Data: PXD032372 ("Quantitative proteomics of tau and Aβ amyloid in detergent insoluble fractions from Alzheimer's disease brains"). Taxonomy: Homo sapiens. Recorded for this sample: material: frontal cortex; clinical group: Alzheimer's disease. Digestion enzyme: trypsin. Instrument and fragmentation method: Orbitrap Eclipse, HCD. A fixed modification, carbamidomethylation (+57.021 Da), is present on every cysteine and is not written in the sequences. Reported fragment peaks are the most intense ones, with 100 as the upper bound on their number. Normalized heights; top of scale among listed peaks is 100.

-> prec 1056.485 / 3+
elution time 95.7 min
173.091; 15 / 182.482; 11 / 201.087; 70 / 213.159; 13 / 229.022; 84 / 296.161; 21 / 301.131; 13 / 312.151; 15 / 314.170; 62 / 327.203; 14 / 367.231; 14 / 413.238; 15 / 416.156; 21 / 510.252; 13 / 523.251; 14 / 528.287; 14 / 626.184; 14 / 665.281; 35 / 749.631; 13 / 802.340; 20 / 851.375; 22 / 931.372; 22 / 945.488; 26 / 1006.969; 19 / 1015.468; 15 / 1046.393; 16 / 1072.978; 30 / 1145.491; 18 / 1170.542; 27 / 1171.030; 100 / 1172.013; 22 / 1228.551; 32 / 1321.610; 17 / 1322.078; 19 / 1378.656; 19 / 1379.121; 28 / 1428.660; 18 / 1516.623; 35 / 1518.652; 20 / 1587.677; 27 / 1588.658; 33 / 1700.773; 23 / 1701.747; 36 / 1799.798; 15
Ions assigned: 665.281 y(5), 802.340 y(6), 931.372 y(7), 1046.393 y(8), 1145.491 y(9), 1516.623 y(12), 1587.677 y(13), 1700.773 y(14), 1799.798 y(15), 1170.542 y(20)(2+), 201.087 b(2), 314.170 b(3), 413.238 b(4), 296.161 b(3)-18, 510.252 b(5)-17, 173.091 a(2), 327.203 int LVN, 416.156 int NWD
Best match: EALVNWDPVDQTVLANEQVDEHGCSWR (firm, 99%)
PTMs: only the fixed ones; Molecular formula: C136H203N39O47S; Source protein: Leucine--tRNA ligase, mitochondrial (LARS2, Q15031); Location: 202-228; Species: Homo sapiens